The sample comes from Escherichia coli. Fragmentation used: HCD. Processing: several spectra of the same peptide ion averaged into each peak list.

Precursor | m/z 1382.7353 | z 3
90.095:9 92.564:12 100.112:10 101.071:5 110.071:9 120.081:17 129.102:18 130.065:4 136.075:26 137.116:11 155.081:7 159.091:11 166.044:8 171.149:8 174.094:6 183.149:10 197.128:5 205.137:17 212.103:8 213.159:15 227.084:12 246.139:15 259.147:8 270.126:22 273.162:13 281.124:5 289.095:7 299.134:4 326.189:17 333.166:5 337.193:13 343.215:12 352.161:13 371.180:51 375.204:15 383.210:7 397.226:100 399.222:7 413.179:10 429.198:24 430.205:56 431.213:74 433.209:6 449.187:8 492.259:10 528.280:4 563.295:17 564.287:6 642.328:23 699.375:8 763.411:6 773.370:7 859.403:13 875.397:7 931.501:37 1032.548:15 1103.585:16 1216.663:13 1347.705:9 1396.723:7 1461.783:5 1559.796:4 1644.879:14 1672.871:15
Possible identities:
1) C(+57.02)QQVTRPVASVGLYIPGGSAPLFSTVLMLATPASIAGC(+57.02)KK (prob. 90%)
Elemental formula: C184H305N49O53S3
Calculated monoisotopic mass: 4145.1839 Da
Share of listed intensity explained: 30%
Stretches of unproven order: C1-Q2, Q3-R6, P7-S10, V11-G12, P16-L27, P32-A33, S34-I35, G37-K40
Annotated peaks: 492.259: y4; 563.295: y5; 763.411: y7; 931.501: y9; 1032.548: y10; 1103.585: y11; 1216.663: y12; 1347.705: y13; 289.095: b2; 773.370: b6; 564.287: b10++; 642.328: b12++; 1396.723: b13; 1559.796: b14; 1672.871: b15; 129.102: y1-H2O; 1644.879: a15; 212.103: internal PGG; 299.134: internal PGGS; 101.071: immonium Q; 120.081: immonium F; 136.075: immonium Y